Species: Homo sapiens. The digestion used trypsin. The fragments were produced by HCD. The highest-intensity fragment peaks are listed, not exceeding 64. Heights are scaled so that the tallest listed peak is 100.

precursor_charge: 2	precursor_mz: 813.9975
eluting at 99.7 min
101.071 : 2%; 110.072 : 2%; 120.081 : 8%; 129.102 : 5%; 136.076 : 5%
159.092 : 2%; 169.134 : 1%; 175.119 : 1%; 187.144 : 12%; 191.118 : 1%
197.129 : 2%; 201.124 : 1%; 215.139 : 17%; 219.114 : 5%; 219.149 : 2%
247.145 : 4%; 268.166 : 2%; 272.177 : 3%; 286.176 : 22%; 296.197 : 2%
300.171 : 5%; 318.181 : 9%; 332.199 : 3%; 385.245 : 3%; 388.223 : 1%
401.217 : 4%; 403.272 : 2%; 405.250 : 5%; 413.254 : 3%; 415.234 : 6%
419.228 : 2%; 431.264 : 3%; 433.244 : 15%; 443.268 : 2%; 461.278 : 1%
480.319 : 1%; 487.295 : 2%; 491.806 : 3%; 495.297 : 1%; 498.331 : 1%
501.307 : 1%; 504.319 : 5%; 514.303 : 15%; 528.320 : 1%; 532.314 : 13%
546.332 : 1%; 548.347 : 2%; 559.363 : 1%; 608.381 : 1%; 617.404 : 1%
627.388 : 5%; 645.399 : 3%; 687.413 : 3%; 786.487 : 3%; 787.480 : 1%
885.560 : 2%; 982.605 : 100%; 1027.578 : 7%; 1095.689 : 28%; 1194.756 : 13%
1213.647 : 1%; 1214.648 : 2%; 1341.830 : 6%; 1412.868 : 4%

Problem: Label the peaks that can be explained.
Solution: y1 175.119 | y5 559.363 | y6 687.413 | y7 786.487 | y8 885.560 | y9 982.605 | y9++ 491.806 | y10 1095.689 | y10++ 548.347 | y11 1194.756 | y12 1341.830 | y13 1412.868 | b2 215.139 | b3 286.176 | b4 433.244 | b5 532.314 | b6 645.399 | b2-H2O 197.129 | b3-H2O 268.166 | b4-H2O 415.234 | b5-H2O 514.303 | b6-H2O 627.388 | a2 187.144 | a4 405.250 | a5 504.319 | a6 617.404 | int AF-CO 191.118 | int LS 201.124 | int AF 219.114 | int FV-CO 219.149 | int FV 247.145 | int PVV 296.197 | int AFV 318.181 | int LAF 332.199 | int ALLS 385.245 | int LAFV 431.264 | int PVVQAL 608.381 | imm Q 101.071 | imm F 120.081

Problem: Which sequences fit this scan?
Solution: {"TLAFVIPVVQALLSR": "secure, 99%"}

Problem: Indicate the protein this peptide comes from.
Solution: ATP-dependent RNA helicase DDX51 (DDX51, Q8N8A6), residues 263 to 277.

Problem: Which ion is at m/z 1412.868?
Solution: m/z: 1412.868 | Ion: y13 | Description: the last 13 residues (AFVIPVVQALLSR), charge 1+

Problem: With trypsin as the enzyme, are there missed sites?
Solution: Zero.

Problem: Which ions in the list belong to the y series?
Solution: y1, y5, y6, y7, y8, y9, y10, y11, y12 and y13.